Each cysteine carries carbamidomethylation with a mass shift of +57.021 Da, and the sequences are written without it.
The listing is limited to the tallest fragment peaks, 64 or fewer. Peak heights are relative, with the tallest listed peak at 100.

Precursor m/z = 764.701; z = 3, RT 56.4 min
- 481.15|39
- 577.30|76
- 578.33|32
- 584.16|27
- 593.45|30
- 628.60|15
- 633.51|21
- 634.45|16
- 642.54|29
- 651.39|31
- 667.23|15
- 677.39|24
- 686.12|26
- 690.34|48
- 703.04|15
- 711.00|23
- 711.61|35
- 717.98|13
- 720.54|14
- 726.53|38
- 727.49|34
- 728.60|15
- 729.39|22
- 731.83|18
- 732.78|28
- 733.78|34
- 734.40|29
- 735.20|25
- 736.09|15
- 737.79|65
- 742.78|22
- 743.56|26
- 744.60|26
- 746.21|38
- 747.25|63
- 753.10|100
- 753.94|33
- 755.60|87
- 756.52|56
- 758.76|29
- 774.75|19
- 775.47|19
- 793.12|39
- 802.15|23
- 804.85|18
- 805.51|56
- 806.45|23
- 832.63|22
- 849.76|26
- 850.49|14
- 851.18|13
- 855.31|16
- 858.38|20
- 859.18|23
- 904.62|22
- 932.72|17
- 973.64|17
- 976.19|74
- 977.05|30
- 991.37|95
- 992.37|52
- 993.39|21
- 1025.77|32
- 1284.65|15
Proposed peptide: QNVSSLDEKNSVSVDLPGEM[+15.9949]K
Confidence: probable
Bonds covered: 10 of 20
Order taken from the database: Q1-N2, S5-L6, E8-V12, P17-K21
Ion assignments: y5 = 577.30 | y5 13C = 578.33 | b12-H2O 2+ = 642.54 | b12 2+ or y18 3+ = 651.39 | y6 = 690.34 | b14 2+ = 744.60 | prec-H2O 3+ = 758.76 | y14 2+ = 774.75 | b15 2+ = 802.15 | y7 = 805.51 | y7 13C = 806.45 | y15 2+ = 832.63 | b8-H2O = 855.31 | b16 2+ = 858.38 | y8 = 904.62 | y17 2+ = 932.72 | y18 2+ = 976.19 | y9 = 991.37 | y9 13C = 992.37 | y19 2+ = 1025.77

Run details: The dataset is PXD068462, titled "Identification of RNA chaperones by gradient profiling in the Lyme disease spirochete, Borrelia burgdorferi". Origin (species): Borreliella burgdorferi. Sample conditions: run type: fraction series; strain: B31-5A4; material: cell lysate; medium: BSK-II medium; extract: glycerol gradient 10-40% fraction; fraction: fraction 2. The proteins had been digested by trypsin. MS instrument: LTQ Orbitrap Velos | fragmentation: CID. Fragment tolerance: 0.5 m/z.